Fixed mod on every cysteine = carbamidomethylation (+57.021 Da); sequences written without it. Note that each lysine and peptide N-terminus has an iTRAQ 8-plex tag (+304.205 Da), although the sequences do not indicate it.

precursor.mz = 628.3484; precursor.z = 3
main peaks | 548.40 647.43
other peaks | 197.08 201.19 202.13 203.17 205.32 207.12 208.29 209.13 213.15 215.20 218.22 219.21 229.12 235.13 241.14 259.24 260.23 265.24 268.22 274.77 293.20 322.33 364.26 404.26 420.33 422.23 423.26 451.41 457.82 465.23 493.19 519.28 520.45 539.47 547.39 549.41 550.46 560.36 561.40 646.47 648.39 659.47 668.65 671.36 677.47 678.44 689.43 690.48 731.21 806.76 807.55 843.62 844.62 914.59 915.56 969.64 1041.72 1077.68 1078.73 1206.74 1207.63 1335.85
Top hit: DVQPVAYEEPK, 99%
Molecular formula: C71[13C]14H135N19[15N]2O26 | Matched intensity: 63% | Cleavages seen: 9 of 10 | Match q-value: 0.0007 | From protein: Mothers against decapentaplegic homolog 5 (Smad5, Q9R1V3)
Peaks accounted for: 548.40 = y2, 647.43 = b3, 914.59 = b6, 422.23 = b5 2+, 549.41 = y2 isotope, 677.47 = y3, 915.56 = b6 isotope, 843.62 = b5, 451.41 = y1, 1077.68 = b7, 648.39 = b3 isotope, 519.28 = b2, 844.62 = b5 isotope, 420.33 = b1, 539.47 = b7 2+, 668.65 = b9 2+, 1335.85 = b9, 969.64 = y5, 457.82 = b6 2+, 678.44 = y3 isotope, 274.77 = y2 2+, 1078.73 = b7 isotope, 1206.74 = b8, 1207.63 = b8 isotope

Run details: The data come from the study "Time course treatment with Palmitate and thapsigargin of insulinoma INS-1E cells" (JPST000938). The sample was obtained from Rattus rattus. Proteins were proteolysed with trypsin. Fragmentation by CID; spectra measured on LTQ Orbitrap Velos. The fragment scans are low resolution (about ±0.5 m/z).